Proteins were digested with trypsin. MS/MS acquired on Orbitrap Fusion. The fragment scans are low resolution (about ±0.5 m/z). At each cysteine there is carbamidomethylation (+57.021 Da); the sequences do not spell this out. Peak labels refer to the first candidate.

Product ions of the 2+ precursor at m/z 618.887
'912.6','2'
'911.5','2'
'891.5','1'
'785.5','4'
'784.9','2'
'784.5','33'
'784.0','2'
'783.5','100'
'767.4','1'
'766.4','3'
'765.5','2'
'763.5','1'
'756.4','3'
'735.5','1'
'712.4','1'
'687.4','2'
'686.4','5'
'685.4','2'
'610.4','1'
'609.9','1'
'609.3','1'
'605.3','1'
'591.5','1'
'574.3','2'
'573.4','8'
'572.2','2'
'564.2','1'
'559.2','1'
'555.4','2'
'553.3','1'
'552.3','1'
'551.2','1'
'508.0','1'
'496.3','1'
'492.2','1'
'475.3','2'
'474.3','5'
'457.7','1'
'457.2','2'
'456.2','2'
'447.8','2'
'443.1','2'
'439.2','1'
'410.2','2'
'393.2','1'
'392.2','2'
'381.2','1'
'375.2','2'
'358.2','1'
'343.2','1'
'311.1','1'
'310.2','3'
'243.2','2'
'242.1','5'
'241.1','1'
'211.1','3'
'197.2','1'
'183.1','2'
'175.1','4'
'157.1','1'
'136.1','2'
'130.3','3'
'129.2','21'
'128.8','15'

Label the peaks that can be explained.
m/z 175.1: y1
m/z 474.3: y4
m/z 475.3: y4 13C
m/z 573.4: y5
m/z 574.3: y5 13C
m/z 686.4: y6
m/z 687.4: y6 13C
m/z 766.4: y7-17
m/z 767.4: y7-17 13C
m/z 783.5: y7
m/z 911.5: y8

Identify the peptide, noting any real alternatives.
(-17.03)-QTLKPLVVSLR (very high, 99%)

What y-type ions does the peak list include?
y1, y4, y5, y6, y7 and y8.

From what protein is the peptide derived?
4-hydroxy-3-methylbut-2-en-1-yl diphosphate synthase (ferredoxin) (ispG, Q10W70), residues 157 to 167.

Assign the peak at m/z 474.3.
m/z 474.3 is due to y4, that is, the last 4 residues (VSLR), charge 1+.